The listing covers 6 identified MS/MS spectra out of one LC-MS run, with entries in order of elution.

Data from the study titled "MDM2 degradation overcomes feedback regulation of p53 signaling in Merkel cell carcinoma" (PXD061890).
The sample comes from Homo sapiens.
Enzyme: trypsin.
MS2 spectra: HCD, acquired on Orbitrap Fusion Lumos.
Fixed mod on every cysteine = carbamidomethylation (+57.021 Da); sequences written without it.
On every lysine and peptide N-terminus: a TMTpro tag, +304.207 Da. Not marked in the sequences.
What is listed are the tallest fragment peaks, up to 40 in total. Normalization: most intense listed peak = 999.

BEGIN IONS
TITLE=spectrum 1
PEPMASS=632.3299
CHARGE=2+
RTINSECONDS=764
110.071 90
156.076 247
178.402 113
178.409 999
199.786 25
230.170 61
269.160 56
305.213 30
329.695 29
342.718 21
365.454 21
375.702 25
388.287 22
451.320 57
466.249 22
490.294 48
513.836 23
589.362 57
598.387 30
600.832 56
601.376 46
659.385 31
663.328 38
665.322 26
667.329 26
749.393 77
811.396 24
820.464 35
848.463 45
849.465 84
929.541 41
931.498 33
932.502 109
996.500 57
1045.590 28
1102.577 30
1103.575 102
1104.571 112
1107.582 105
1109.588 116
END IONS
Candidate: GQVCVM[Oxidation]IH (0.99)
Monoisotopic mass: 1262.6436 Da | Intensity explained: 23% | Source protein: RNA-splicing ligase RtcB homolog (RTCB, Q9Y3I0) | Location: 252-259 | Taxon: Homo sapiens | Specificity: one end was not made by the enzyme
Ions assigned:
156.076 y1
110.071 immonium H
749.393 b4
589.362 b3
269.160 y2
490.294 b2
848.463 b5
820.464 a5
931.498 b6-CH4SO
305.213 cleaved tag

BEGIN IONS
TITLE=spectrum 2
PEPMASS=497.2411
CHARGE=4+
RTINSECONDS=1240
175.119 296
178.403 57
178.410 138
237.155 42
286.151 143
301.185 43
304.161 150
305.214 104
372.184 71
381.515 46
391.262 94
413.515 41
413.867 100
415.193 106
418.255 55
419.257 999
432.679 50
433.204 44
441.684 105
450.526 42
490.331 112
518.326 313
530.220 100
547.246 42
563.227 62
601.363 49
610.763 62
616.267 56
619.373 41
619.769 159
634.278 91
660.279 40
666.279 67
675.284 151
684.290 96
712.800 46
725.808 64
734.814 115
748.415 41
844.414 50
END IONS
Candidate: NVTELNEPLSNEER plus a calcium ion in place of two protons (+37.947 Da), site not determined (0.90)
Source protein: 14-3-3 protein gamma (YWHAG, P61981) | Location: 29-42 | Taxon: Homo sapiens
Ions assigned:
419.257 b1
518.326 b2
175.119 y1
619.769 y10²⁺
675.284 y11-H2O²⁺
304.161 y2
286.151 y2-H2O
734.814 y12²⁺
490.331 a2
415.193 y3-H2O
305.214 cleaved tag
530.220 y4-NH3
684.290 y11²⁺
391.262 a1
634.278 y5
725.808 y12-H2O²⁺
610.763 y10-H2O²⁺
563.227 y9²⁺
616.267 y5-H2O
844.414 y7
601.363 b3-H2O
433.204 y3
547.246 y4
619.373 b3
748.415 b4

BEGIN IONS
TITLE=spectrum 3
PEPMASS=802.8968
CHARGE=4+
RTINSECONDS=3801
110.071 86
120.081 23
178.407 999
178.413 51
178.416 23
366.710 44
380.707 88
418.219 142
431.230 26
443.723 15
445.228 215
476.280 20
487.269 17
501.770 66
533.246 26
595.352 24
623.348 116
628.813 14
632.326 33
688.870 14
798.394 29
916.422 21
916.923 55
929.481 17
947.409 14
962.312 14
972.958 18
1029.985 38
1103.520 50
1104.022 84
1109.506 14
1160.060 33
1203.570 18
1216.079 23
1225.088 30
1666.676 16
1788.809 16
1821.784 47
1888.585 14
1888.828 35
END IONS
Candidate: GNFHEIFNLTENERPLAVCEN[Deamidated]GWR with an M+1 precursor (0.85)
Monoisotopic mass: 3206.5528 Da | Intensity explained: 46% | Source protein: GRAM domain-containing protein 4 (GRAMD4, Q6IC98) | Location: 445-468 | Taxon: Homo sapiens
Ions assigned:
445.228 b5²⁺
418.219 y3
623.348 b3
380.707 b4²⁺
110.071 immonium H
1104.022 y18²⁺+i
501.770 b6²⁺
916.923 y15²⁺+i
1103.520 y18²⁺
1029.985 y17²⁺
1160.060 y19²⁺
632.326 b8²⁺
798.394 precursor-NH3⁴⁺
533.246 y4
595.352 a3
1216.079 y20-NH3²⁺
120.081 immonium F
916.422 y15²⁺
476.280 b2
972.958 y16²⁺
688.870 b9²⁺

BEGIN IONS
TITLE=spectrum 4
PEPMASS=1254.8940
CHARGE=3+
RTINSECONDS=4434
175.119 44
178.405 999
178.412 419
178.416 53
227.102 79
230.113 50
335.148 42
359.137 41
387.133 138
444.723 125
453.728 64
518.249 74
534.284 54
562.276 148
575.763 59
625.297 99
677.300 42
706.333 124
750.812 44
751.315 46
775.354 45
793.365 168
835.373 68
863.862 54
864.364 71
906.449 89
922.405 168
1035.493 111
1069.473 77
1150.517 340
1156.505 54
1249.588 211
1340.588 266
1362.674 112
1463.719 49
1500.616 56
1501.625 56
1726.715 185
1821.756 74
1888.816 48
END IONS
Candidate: NDGDSIEDVLTQIDSEPECPSSFSSADNLCR with an M+1 precursor (0.90); else NDGDSIEDVLTQ[Deamidated]IDSEPECPSSFSSADNLCR (0.10)
The extra dalton could be deamidation or an isotope peak.
Monoisotopic mass: 3760.6641 Da | Intensity explained: 59% | Source protein: YEATS domain-containing protein 2 (YEATS2, Q9ULM3) | Location: 1245-1275 | Taxon: Homo sapiens
Ions assigned, assuming the first:
1150.517 b8
1340.588 y12
1249.588 b9
1726.715 y15
793.365 b5
922.405 y8
562.276 y4
387.133 int. PEC
706.333 b4
1362.674 b10
1035.493 b7
906.449 b6
227.102 int. EP
1069.473 y9
864.364 y15²⁺+i
835.373 y7
1501.625 y13+i
1500.616 y13
1156.505 y10
534.284 b2
863.862 y15²⁺
230.113 int. TQ
1463.719 b11
751.315 y13²⁺+i
775.354 b5-H2O
175.119 y1
750.812 y13²⁺
677.300 y5
335.148 y2

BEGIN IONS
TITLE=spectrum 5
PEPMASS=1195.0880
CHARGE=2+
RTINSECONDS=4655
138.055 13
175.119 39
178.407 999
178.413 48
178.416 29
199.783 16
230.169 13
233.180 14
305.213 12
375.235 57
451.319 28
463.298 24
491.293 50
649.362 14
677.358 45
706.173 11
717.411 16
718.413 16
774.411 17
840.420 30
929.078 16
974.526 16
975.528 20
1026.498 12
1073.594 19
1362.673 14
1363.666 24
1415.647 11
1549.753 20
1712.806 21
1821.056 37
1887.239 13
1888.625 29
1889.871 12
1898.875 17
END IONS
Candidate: WGEYWCEVTVNGLDTVR with an M+1 precursor (0.99)
Monoisotopic mass: 2387.1541 Da | Intensity explained: 22% | Source protein: Large ribosomal subunit protein bL9m (MRPL9, Q9BYD2) | Location: 216-232 | Taxon: Homo sapiens
Ions assigned:
375.235 y3
491.293 b1
677.358 b3
175.119 y1
840.420 b4
1363.666 y12+i
463.298 a1
975.528 y9+i
1073.594 y10
774.411 y7
974.526 y9
1362.673 y12
649.362 a3
305.213 cleaved tag
1026.498 b5

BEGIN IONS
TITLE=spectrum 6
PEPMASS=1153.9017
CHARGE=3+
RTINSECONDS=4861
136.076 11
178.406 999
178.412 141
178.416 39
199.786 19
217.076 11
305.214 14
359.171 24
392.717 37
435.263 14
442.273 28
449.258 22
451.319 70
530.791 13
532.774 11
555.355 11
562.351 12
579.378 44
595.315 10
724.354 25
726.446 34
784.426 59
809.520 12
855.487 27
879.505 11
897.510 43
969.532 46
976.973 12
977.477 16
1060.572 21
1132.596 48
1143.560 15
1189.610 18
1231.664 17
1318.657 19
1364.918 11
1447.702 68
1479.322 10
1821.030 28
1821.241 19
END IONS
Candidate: HLNDIYEEEPFNFQM[Oxidation]VYNEFQK with an M+1 precursor (0.98)
Monoisotopic mass: 3457.6786 Da | Intensity explained: 36% | Source protein: Origin recognition complex subunit 4 (ORC4, O43929) | Location: 334-355 | Taxon: Homo sapiens
Ions assigned:
451.319 y1
1447.702 b9
784.426 b4
1132.596 y6
969.532 y5
579.378 y2
897.510 b5
392.717 b4²⁺
726.446 y3
442.273 b1
855.487 y4
724.354 b9²⁺
359.171 int. PFN
449.258 b5²⁺
1060.572 b6
1318.657 b8
1189.610 b7
1231.664 y7
977.477 b13²⁺+i
305.214 cleaved tag
530.791 b6²⁺
976.973 b13²⁺
562.351 y2-NH3
555.355 b2
136.076 immonium Y
879.505 b5-H2O
595.315 b7²⁺